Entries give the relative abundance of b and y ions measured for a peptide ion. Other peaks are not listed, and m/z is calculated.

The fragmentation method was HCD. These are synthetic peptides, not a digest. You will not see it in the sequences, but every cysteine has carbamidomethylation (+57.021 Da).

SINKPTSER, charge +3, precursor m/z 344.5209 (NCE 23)
175.119 | 3 (y1)
196.100 | 1 (y3++)
201.123 | 11 (b2)
270.661 | 1 (b5++)
295.151 | 5 (y5++)
304.162 | 1 (y2)
315.166 | 1 (b3)
321.184 | 1 (b6++)
359.198 | 8 (y6++)
391.194 | 6 (y3)
416.220 | 100 (y7++)
443.261 | 1 (b4)
472.762 | 13 (y8++)
492.241 | 5 (y4)
540.314 | 1 (b5)
589.294 | 88 (y5)
641.362 | 1 (b6)
717.389 | 1 (y6)
831.432 | 1 (y7)

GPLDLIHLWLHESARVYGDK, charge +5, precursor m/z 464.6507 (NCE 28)
147.113 | 19 (y1)
155.081 | 57 (b2)
387.860 | 13 (y10+++)
448.235 | 23 (y8++)
487.581 | 17 (y12+++)
512.757 | 34 (y9++)
525.276 | 23 (y13+++)
570.962 | 100 (y14+++)
581.286 | 37 (y10++)
581.293 | 37 (y5)
608.657 | 14 (y15+++)
637.828 | 12 (y11++)
646.351 | 42 (y16+++)
684.694 | 94 (y17+++)
730.868 | 28 (y12++)
787.410 | 24 (y13++)
855.939 | 13 (y14++)

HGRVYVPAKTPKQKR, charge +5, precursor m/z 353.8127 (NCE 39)
175.119 | 59 (y1)
176.098 | 33 (b3++)
195.088 | 7 (b2)
225.632 | 17 (b4++)
280.187 | 7 (y4++)
294.164 | 7 (b8+++)
303.214 | 26 (y2)
307.164 | 100 (b5++)
328.714 | 37 (y5++)
351.189 | 18 (b3)
356.698 | 54 (b6++)
370.545 | 2 (b10+++)
379.238 | 7 (y6++)
405.224 | 10 (b7++)
431.272 | 50 (y3)
440.743 | 2 (b8++)
450.257 | 14 (b4)
478.804 | 2 (y8++)
524.323 | 3 (y13+++)
559.367 | 45 (y4)
613.320 | 47 (b5)
656.420 | 48 (y5)
712.389 | 22 (b6)
757.468 | 9 (y6)
880.479 | 2 (b8)
885.563 | 1 (y7)
956.600 | 2 (y8)

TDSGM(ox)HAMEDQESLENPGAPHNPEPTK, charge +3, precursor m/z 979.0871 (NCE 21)
147.113 | 7 (y1)
345.213 | 34 (y3)
460.235 | 29 (y8++)
571.309 | 46 (y5)
572.791 | 100 (y11++)
629.812 | 57 (y12++)
645.230 | 10 (b6)
674.743 | 17 (b12++)
685.352 | 10 (y6)
694.334 | 12 (y13++)
716.267 | 16 (b7)
718.259 | 15 (b13++)
794.392 | 20 (y15++)
839.322 | 54 (b15++)
847.307 | 13 (b8)
896.343 | 79 (b16++)
919.463 | 98 (y8)
922.942 | 23 (y17++)
976.350 | 13 (b9)
1008.899 | 62 (b19++)
1047.522 | 17 (y10)
1091.377 | 13 (b10)
1110.497 | 18 (y20++)
1125.955 | 21 (b21++)
1144.575 | 92 (y11)
1146.016 | 26 (y21++)
1182.976 | 53 (b22++)
1214.545 | 12 (y22++)
1219.435 | 13 (b11)
1258.617 | 31 (y12)
1296.024 | 29 (b24++)
1348.478 | 12 (b12)
1677.637 | 21 (b15)
1791.680 | 21 (b16)